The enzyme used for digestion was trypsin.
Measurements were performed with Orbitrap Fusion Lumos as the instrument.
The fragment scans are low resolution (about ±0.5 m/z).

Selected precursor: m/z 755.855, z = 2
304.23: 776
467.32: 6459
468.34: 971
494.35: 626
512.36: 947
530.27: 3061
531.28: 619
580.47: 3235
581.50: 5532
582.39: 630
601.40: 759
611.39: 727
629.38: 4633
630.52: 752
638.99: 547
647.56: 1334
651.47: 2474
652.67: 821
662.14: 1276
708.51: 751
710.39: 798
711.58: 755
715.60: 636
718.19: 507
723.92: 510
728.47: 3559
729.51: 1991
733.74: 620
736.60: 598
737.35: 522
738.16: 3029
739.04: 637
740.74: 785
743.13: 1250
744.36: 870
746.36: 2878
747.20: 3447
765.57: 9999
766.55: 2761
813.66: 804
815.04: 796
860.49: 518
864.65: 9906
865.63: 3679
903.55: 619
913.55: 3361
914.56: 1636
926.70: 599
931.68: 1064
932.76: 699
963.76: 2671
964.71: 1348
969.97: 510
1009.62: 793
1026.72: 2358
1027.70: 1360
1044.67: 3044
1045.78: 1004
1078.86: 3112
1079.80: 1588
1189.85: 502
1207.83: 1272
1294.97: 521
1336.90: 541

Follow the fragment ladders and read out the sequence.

The precursor appears at m/z 755.855 with charge 2+; its neutral mass is 1509.695 Da.

y series, read from the C-terminus, beginning at water plus a proton (19.018):
y(n) 467.32: +448.30 = an unassigned stretch
y(n) 580.47: +113.15 = L/I
y(n) 651.47: +71.00 = A
y(n) 765.57: +114.10 = N
y(n) 864.65: +99.08 = V
y(n) 963.76: +99.11 = V
y(n) 1078.86: +115.10 = D
y(n) 1207.83: +128.97 = E
From the end of the y ladder to the whole peptide (MH+): 302.87 = a gap, perhaps F + R, or M(+15.99) + R

b ladder (N-terminus first), start = proton (1.007):
b(n) 647.56: +646.55 = an unassigned stretch
b(n) 746.36: +98.80 = V
b(n) 860.49: +114.13 = N
b(n) 931.68: +71.19 = A
b(n) 1044.67: +112.99 = L/I
b(n) 1336.90: +292.23 = a gap, perhaps E + Y
The last b ion falls 155.79 short of MH+ minus water, which corresponds to R

That gives <302.87>EDVVNAL<292.23>R; these steps do not settle the rest. Any L could be I.

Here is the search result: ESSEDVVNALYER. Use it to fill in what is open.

The gap of 302.87 is ESS, calculated 303.107.
The gap of 292.23 is YE, calculated 292.106.
Its calculated mass is 1509.695 Da, and the precursor gives 1509.695.

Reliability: 0.99
Peak labels:
765.57,y6
864.65,y7
467.32,y3
629.38,b6-H2O
865.63,y7 isotope
728.47,b7-H2O
747.20,precursor-H2O²⁺
913.55,b9-H2O
580.47,y4
1078.86,y9
530.27,b5-H2O
1044.67,b10
746.36,b7
766.55,y6 isotope
963.76,y8
651.47,y5
1026.72,b10-H2O
729.51,b7-H2O isotope
1079.80,y9 isotope
1027.70,b10-H2O isotope
964.71,y8 isotope
647.56,b6
1207.83,y10
931.68,b9
1045.78,b10 isotope
468.34,y3 isotope
652.67,y5 isotope
630.52,b6-H2O isotope
932.76,b9 isotope
531.28,b5-H2O isotope
903.55,a9
638.99,y11-H2O²⁺
1336.90,b12
860.49,b8